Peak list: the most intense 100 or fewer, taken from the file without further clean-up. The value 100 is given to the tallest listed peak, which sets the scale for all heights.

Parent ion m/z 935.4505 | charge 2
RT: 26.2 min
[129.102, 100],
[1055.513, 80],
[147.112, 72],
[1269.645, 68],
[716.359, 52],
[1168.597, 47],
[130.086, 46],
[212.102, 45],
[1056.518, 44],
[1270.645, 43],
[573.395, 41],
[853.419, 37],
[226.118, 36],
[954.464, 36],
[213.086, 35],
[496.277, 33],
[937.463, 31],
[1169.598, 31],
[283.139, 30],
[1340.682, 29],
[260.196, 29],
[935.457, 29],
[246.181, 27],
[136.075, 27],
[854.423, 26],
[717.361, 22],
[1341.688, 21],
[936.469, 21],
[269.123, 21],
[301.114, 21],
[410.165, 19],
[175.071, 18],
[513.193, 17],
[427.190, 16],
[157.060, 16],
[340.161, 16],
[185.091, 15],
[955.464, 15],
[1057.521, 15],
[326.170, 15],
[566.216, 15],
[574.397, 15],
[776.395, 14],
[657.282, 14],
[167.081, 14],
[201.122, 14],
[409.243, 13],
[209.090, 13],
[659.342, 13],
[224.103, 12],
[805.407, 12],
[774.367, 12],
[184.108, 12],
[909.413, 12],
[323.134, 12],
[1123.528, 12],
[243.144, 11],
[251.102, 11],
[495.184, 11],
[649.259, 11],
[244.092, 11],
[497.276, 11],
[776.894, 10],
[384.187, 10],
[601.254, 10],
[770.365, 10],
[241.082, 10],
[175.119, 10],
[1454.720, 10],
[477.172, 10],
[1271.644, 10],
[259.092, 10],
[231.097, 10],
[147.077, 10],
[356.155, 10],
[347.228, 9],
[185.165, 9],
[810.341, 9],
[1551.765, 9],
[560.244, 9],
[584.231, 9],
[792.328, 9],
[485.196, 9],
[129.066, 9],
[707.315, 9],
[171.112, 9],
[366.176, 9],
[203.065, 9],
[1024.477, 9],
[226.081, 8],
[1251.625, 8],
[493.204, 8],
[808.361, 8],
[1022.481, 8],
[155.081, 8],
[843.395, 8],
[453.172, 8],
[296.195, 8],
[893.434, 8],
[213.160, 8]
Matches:
* SSSGPNATITTHGYSYVK (99%)
Modified residues: none
Elemental formula: C81H124N22O29
Calculated monoisotopic mass: 1868.8905 Da
Backbone bonds with an ion: 15 of 17
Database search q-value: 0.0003
Protein: Protein HBT1 (HBT1, Q07653)
Species: Saccharomyces cerevisiae
Observed mass: 1868.886 Da
Order not shown by the fragments: S3-G4
Fragment ions:
  129.102 y1-H2O
  130.086 y1-NH3
  136.075 Imm-Y
  147.077 a2
  147.112 y1
  155.081 int(GP)
  157.060 b2-H2O
  175.071 b2
  184.108 int(PN-CO)
  212.102 int(PN)
  244.092 b3-H2O
  246.181 y2
  251.102 int(YS)
  269.123 int(GPN)
  283.139 int(PNA)
  301.114 b4-H2O
  340.161 int(TTH)
  356.155 int(SGPN)
  384.187 int(PNAT)
  409.243 y3
  496.277 y4
  513.193 b6-NH3
  584.231 b7-NH3
  601.254 b7
  659.342 y5
  716.359 y6
  717.361 y6 M+1
  776.395 y14²⁺
  776.894 y14²⁺ M+1
  853.419 y7
  854.423 y7 M+1
  954.464 y8
  955.464 y8 M+1
  1055.513 y9
  1056.518 y9 M+1
  1057.521 y9 M+2
  1168.597 y10
  1169.598 y10 M+1
  1251.625 y11-H2O
  1269.645 y11
  1270.645 y11 M+1
  1271.644 y11 M+2
  1340.682 y12
  1341.688 y12 M+1
  1454.720 y13
  1551.765 y14

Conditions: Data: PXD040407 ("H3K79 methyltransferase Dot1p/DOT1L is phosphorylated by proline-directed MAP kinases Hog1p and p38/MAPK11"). The sample was taken from Saccharomyces cerevisiae. The study maps sites on the H3K79 methyltransferase Dot1p that are phosphorylated by the MAP kinase Hog1p, using in vitro kinase assays with dead-kinase controls (Hog1p-K52R, Hog1p-D144A) to rule out co-purified kinases. This entry holds one run: Dot1p purified from a yeast hog1 slt2 double-knockout strain. Conditions of this sample: material: purified Dot1p protein (gel band). Proteins were subjected to digestion with trypsin. Tandem mass spectra were obtained on Q Exactive HF.